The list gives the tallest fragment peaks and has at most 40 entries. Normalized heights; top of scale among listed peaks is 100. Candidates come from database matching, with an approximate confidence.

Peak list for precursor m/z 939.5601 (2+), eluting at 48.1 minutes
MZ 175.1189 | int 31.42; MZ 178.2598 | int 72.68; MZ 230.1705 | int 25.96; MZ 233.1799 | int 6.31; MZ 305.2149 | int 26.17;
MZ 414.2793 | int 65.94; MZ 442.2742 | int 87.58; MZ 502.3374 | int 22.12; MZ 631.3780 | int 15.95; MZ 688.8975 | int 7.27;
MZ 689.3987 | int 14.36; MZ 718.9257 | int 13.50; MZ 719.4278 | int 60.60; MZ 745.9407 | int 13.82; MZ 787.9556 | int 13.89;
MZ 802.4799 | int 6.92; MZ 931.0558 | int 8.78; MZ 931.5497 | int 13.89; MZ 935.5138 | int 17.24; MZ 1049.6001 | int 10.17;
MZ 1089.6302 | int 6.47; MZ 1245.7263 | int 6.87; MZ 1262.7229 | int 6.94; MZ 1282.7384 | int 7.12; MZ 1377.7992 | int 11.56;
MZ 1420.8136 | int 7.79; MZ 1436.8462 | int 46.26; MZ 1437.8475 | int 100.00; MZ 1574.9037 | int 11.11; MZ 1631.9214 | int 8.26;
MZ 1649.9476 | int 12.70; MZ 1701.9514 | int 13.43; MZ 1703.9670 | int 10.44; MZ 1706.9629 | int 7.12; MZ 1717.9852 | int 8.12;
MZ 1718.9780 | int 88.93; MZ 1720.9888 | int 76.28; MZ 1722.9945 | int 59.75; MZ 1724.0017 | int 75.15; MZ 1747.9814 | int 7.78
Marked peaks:
| m/z | ion |
|---|---|
| 175.1189 | y1 +R |
| 502.3374 | y4 +ILT |
| 631.3780 | y5 +E |
| 1436.8462 | y9 |
| 718.9257 | y9^2+ |
| 442.2742 | b1 +(+304.21)-H |
| 688.8975 | b6^2+ |
| 414.2793 | a1 |
| 935.5138 | PK(+304.21)FEE internal |
| 305.2149 | intact tag |
ID: (+304.21)-HPK(+304.21)FEEILTR
Match probability: 90%
Molecular formula: C74[13C]14H142N18[15N]4O22; Explained intensity: 30%; Cleavages seen: 4 of 9; Order taken from the database: P2-E5, I7-T9

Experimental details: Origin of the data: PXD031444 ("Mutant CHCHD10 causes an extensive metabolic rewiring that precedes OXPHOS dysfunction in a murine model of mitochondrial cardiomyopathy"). Species of origin: Mus musculus. Conditions of this sample: material: heart. Cleaved with trypsin. The peptide ions were fragmented by HCD; the mass spectrometer was Orbitrap Fusion Lumos.